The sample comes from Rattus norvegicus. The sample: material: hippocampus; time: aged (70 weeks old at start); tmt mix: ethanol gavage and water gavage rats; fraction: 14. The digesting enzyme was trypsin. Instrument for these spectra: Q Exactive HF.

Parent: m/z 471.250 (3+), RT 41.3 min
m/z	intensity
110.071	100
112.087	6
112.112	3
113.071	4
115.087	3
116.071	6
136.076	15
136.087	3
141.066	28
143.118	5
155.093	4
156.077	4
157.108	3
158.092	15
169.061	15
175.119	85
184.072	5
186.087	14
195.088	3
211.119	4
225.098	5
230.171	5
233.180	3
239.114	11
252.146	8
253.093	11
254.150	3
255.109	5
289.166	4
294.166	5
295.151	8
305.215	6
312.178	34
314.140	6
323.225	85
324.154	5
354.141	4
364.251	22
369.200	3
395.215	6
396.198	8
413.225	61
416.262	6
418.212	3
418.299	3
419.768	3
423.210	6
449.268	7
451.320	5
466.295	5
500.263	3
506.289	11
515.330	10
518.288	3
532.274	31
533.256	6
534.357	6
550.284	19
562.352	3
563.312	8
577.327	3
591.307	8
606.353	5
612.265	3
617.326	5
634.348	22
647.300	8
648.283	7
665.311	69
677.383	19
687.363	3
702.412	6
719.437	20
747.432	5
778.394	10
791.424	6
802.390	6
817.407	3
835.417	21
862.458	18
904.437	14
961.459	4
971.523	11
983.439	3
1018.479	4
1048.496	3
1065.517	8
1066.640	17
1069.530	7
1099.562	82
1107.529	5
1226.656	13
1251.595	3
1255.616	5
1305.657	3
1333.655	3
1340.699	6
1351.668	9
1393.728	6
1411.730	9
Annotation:
* 175.119 = y1 +R
* 312.178 = y2 +H
* 413.225 = y3 +T
* 550.284 = y4 +H
* 665.311 = y5 +D
* 778.394 = y6 +L
* 835.417 = y7 +G
* 418.212 = y7++
* 577.327 = b3 +(tmtpro)-ANS
* 634.348 = b4 +G
* 747.432 = b5 +L
* 862.458 = b6 +D
* 500.263 = b7++ +H
* 157.108 = y1-H2O
* 158.092 = y1-NH3
* 294.166 = y2-H2O
* 295.151 = y2-NH3
* 395.215 = y3-H2O
* 396.198 = y3-NH3
* 532.274 = y4-H2O
* 533.256 = y4-NH3
* 647.300 = y5-H2O
* 648.283 = y5-NH3
* 324.154 = y5-H2O++
* 817.407 = y7-H2O
* 904.437 = y8-H2O
* 1018.479 = y9-H2O
* 617.326 = b4-NH3
* 606.353 = a4
* 719.437 = a5
* 1411.730 = precursor
* 211.119 = internal-HT-CO
* 225.098 = internal-DH-CO
* 239.114 = internal-HT
* 253.093 = internal-DH
* 354.141 = internal-DHT
* 110.071 = immonium H
* 112.087 = immonium R-NH3
* 305.215 = intact tag
Candidate: (tmtpro)-ANSGLDHTHR, almost certain
PTMs: a TMTpro tag on the N-terminus
Calculated mass: 1410.7289 Da
Matched intensity: 54%
Cleavages seen: 7 of 9
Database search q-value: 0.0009
Species: Rattus norvegicus
Measured neutral mass: 1410.728 Da
Peptide ends: one end was not made by the enzyme